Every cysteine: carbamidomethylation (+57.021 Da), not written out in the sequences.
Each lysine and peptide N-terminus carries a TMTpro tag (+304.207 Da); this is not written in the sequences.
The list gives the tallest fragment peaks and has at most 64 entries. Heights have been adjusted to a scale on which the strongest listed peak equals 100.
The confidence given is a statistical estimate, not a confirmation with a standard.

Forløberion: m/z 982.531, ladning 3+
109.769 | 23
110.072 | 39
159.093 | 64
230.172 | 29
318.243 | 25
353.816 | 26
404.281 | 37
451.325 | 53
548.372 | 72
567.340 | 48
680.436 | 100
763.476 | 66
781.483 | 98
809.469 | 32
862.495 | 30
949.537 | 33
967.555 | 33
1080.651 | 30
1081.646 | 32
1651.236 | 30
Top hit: VYLTWLAPSEEDQATQETQK - fairly high, 90%
Mods: only the fixed ones
Chemical formula: C119[13C]14H207N27[15N]4O43
Explained intensity: 70%
Backbone bonds with an ion: 8 of 19
Observed mass: 2944.571 Da
Identified fragments: [(451.325, "y(1)"), (809.469, "y(4)"), (404.281, "b(1)"), (567.340, "b(2)"), (680.436, "b(3)"), (781.483, "b(4)"), (967.555, "b(5)"), (1080.651, "b(6)"), (763.476, "b(4)-18"), (949.537, "b(5)-18"), (159.093, "immonium W"), (1081.646, "b(6) isotope")]

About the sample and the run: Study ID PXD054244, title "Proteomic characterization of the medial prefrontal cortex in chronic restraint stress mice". The sample derives from Mus musculus. Experimental condition: material: medial prefrontal cortex. Proteolysis: trypsin. Instrument | Orbitrap Fusion Lumos.